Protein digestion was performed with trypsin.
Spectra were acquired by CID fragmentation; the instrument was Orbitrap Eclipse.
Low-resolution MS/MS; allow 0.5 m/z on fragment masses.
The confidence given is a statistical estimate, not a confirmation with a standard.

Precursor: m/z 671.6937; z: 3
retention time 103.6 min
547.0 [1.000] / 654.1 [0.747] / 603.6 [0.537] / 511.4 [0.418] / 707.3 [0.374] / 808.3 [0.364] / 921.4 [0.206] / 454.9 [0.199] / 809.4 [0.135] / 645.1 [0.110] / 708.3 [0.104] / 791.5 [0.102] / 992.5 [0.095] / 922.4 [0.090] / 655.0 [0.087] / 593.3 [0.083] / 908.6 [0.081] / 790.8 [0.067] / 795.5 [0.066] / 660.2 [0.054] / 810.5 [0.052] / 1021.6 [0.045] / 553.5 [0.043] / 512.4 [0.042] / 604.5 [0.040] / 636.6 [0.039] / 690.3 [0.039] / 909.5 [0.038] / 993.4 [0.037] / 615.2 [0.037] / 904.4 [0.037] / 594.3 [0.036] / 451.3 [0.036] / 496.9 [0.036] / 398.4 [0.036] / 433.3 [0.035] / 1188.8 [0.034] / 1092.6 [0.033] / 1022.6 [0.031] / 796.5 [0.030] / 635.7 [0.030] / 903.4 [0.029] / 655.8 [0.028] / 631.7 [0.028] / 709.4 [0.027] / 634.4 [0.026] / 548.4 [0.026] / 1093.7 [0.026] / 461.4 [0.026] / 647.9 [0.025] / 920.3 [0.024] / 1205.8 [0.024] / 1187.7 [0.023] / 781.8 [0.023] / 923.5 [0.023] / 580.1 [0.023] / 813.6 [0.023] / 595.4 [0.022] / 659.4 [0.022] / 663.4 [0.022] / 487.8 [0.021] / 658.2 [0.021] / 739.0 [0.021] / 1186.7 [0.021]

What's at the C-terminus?
Residue: arginine (R).

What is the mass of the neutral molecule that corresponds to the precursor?
2012.059 Da. Working: subtract the proton mass 1.00728 from the m/z, then multiply by 3.

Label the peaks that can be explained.
433.3 is y3 +EER, 593.3 is y4 +C(cam), 707.3 is y5 +N, 808.3 is y6 +T, 921.4 is y7 +I, 461.4 is y7++, 992.5 is y8 +A, 496.9 is y8++, 795.5 is b4, 908.6 is b5 +L, 454.9 is b5++, 1021.6 is b6 +L, 511.4 is b6++, 1092.6 is b7 +A, 547.0 is b7++, 1205.8 is b8 +I, 603.6 is b8++, 654.1 is b9++ +T, 690.3 is y5-NH3, 1187.7 is b8-H2O, 645.1 is b9-H2O++, 594.3 is y4 13C, 708.3 is y5 13C, 796.5 is b4 13C, 809.4 is y6 13C, 909.5 is b5 13C, 922.4 is y7 13C, 993.4 is y8 13C, 1022.6 is b6 13C, 1093.7 is b7 13C

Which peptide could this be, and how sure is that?
(tmtpro)-FTELLLAITNC(cam)EER
How sure: very strong, 99%
Next best: none

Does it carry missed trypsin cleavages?
None.

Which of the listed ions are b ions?
b4, b5, b6, b7, b8 and b9.

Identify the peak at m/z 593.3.
The peak at m/z 593.3 comes from y4, that is, the last 4 residues (CEER), charge 1+.